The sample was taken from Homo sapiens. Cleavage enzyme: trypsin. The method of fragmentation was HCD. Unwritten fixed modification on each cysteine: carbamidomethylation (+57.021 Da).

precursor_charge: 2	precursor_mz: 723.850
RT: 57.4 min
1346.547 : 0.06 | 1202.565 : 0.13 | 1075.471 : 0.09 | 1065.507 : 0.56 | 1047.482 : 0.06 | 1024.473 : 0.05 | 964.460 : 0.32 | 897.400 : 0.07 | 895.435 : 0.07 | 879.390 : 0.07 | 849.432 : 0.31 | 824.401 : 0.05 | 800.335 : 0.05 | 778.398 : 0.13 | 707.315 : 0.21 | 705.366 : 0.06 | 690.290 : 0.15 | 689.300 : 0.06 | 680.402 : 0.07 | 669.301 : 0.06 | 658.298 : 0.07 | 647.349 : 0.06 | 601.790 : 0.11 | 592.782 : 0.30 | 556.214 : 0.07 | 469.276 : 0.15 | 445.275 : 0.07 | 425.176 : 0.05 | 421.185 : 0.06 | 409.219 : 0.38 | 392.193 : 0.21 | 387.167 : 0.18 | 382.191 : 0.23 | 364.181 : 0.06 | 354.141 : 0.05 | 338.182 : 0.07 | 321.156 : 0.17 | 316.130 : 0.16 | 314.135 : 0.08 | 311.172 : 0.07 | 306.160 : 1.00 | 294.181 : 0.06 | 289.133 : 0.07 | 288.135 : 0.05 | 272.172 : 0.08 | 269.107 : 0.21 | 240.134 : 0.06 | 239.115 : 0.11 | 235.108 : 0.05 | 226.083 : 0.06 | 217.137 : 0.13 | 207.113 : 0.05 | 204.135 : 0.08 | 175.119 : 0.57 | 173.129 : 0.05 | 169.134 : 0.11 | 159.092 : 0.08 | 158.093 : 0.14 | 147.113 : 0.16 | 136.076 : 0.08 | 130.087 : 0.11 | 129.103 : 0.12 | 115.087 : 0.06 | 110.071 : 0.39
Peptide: IMHTDAMIIDMR
Chance of being right: 0.99
Modifications: none
Calculated monoisotopic mass: 1445.6829 Da
Explained intensity: 57%
Protein: Retinol-binding protein 3 (RBP3, P10745)
Position in protein: 1071-1082
Species: Homo sapiens
Observed mass: 1445.685 Da
Order taken from the database: I1-M2
Marked peaks: 175.119 y1 | 306.160 y2 | 421.185 y3 | 647.349 y5 | 778.398 y6 | 849.432 y7 | 964.460 y8 | 1065.507 y9 | 1202.565 y10 | 601.790 y10^2+ | 382.191 b3 | 669.301 b6 | 800.335 b7 | 158.093 y1-NH3 | 289.133 y2-NH3 | 1047.482 y9-H2O | 592.782 y10-H2O^2+ | 658.298 y11-H2O^2+ | 364.181 b3-H2O | 217.137 a2 | 239.115 internal HT | 269.107 internal MH | 354.141 internal HTD | 425.176 internal HTDA | 110.071 imm(H)